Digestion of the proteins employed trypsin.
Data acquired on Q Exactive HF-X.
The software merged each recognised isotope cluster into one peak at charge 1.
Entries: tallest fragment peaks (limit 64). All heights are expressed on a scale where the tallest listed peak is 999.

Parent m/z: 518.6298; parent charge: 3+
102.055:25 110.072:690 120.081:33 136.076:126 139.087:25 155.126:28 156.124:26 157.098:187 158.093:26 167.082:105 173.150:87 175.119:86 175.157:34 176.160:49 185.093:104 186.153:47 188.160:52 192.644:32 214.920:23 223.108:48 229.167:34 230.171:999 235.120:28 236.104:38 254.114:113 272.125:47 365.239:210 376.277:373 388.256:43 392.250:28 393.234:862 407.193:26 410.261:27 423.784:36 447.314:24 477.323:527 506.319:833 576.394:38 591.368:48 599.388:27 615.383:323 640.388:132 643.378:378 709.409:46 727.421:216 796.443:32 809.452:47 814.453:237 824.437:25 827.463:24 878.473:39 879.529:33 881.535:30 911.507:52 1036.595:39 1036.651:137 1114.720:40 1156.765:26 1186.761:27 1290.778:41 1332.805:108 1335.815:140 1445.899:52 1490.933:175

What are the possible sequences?
(+229.16)-YLHPSSYTK(+229.16)
Match confidence: secure, 99%

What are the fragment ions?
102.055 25 none
110.072 690 imm H
120.081 33 none
136.076 126 imm Y
139.087 25 none
155.126 28 none
156.124 26 none
157.098 187 int. PS-28
158.093 26 none
167.082 105 int. PS-18
173.150 87 none
175.119 86 none
175.157 34 none
176.160 49 none
185.093 104 int. PS
186.153 47 none
188.160 52 none
192.644 32 none
214.920 23 none
223.108 48 none
229.167 34 none
230.171 999 intact tag
235.120 28 int. HP
236.104 38 none
254.114 113 int. PSS-18
272.125 47 int. PSS
365.239 210 a1
376.277 373 y1
388.256 43 none
392.250 28 none
393.234 862 b1
407.193 26 none
410.261 27 none
423.784 36 none
447.314 24 none
477.323 527 y2
506.319 833 b2
576.394 38 none
591.368 48 none
599.388 27 none
615.383 323 a3
640.388 132 y3
643.378 378 b3
709.409 46 y4-18
727.421 216 y4
796.443 32 y5-18
809.452 47 b5-18
814.453 237 y5
824.437 25 none
827.463 24 b5
878.473 39 none
879.529 33 none
881.535 30 none
911.507 52 y6
1036.595 39 none
1036.651 137 none
1114.720 40 none
1156.765 26 none
1186.761 27 none
1290.778 41 none
1332.805 108 none
1335.815 140 none
1445.899 52 none
1490.933 175 none

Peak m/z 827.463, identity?
Peak m/z 827.463 -> b5: the first 5 residues (YLHPS), charge 1+.